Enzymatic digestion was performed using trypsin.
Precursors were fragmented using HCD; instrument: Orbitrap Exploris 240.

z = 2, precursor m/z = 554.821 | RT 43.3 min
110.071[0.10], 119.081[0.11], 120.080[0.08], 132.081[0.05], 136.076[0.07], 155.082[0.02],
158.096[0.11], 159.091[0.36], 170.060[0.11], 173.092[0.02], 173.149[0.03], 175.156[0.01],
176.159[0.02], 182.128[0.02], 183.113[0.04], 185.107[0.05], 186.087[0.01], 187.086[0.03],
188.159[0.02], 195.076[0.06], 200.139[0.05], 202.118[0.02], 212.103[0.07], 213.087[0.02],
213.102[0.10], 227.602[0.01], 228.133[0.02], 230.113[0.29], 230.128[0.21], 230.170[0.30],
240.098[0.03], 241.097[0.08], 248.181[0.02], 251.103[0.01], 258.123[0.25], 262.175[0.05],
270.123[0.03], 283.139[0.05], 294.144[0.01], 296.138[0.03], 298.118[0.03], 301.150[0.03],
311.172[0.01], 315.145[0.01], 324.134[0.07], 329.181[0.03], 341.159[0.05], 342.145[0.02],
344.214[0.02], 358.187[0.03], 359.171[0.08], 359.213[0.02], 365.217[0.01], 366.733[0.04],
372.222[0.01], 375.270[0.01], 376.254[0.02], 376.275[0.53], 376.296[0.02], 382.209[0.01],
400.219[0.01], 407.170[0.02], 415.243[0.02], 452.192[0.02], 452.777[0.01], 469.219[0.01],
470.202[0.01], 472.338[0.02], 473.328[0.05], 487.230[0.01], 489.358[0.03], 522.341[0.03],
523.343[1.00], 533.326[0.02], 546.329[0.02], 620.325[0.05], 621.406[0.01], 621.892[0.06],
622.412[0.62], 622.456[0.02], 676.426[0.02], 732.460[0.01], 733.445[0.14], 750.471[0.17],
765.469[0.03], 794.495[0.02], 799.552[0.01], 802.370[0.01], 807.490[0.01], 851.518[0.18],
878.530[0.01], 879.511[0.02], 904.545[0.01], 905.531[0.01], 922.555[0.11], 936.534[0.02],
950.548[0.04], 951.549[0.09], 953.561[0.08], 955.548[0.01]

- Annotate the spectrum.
  376.275	y1 +K(tmt)
523.343	y2 +F
622.412	y3 +V
750.471	y4 +Q
851.518	y5 +T
922.555	y6 +A
258.123	b2 +WA
359.171	b3 +T
487.230	b4 +Q
732.460	y4-H2O
733.445	y4-NH3
904.545	y6-H2O
905.531	y6-NH3
452.777	y6-H2O²⁺
341.159	b3-H2O
469.219	b4-H2O
470.202	b4-NH3
230.128	a2
155.082	internal AT-H2O
173.092	internal AT
200.139	internal QV-CO
202.118	internal TQ-CO
212.103	internal TQ-H2O
228.133	internal QV
230.113	internal TQ
283.139	internal ATQ-H2O
301.150	internal ATQ
311.172	internal TQV-H2O
329.181	internal TQV
400.219	internal ATQV
120.080	imm. F
159.091	imm. W
230.170	whole tag

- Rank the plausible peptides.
  1. WATQVFK(tmt) [0.99]

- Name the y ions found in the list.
  y1, y2, y3, y4, y5 and y6.

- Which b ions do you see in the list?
  b2, b3 and b4.

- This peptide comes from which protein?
  Conserved oligomeric Golgi complex subunit 7 (Cog7, Q3UM29), residues 267 to 273; it is shared, with other genes numbering 1.